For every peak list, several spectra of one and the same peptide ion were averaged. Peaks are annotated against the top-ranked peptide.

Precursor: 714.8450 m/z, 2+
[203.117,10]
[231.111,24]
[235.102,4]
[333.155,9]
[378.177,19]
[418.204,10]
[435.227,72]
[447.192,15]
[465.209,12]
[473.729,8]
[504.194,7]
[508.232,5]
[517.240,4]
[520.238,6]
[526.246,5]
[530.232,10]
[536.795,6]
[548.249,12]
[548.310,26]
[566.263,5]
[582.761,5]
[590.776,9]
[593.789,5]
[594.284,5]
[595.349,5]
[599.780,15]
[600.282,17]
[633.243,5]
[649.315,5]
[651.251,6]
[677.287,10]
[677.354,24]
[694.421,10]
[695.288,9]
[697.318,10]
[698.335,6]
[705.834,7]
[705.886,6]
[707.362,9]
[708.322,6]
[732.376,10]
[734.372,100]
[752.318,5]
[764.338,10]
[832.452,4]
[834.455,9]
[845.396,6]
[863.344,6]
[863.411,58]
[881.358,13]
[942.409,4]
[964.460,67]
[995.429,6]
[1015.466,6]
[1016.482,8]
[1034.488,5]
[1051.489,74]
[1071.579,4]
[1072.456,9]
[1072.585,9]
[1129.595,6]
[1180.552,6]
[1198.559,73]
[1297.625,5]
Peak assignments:
* 435.227 = y3
* 548.310 = y4
* 677.354 = y5
* 734.372 = y6
* 863.411 = y7
* 964.460 = y8
* 1051.489 = y9
* 526.246 = y9^2
* 1198.559 = y10
* 599.780 = y10^2
* 1297.625 = y11
* 649.315 = y11^2
* 231.111 = b2
* 378.177 = b3
* 465.209 = b4
* 566.263 = b5
* 695.288 = b6
* 752.318 = b7
* 881.358 = b8
* 418.204 = y3-NH3
* 845.396 = y7-H2O
* 473.729 = y8-H2O^2
* 517.240 = y9-H2O^2
* 1180.552 = y10-H2O
* 590.776 = y10-H2O^2
* 447.192 = b4-H2O
* 548.249 = b5-H2O
* 677.287 = b6-H2O
* 863.344 = b8-H2O
* 203.117 = a2
* 705.834 = prec-H2O^2
* 235.102 = int FS
* 600.282 = y10^2 isotope
Proposed peptides:
1. MVFSTEGEIPYR [confident, 99%]
Modified residues: none
Elemental formula: C64H97N15O20S
Explained intensity: 77%
Residues the ladder does not order: P10-R12

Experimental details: Sampled organism(s): Zea mays. Fragmentation was carried out by CID.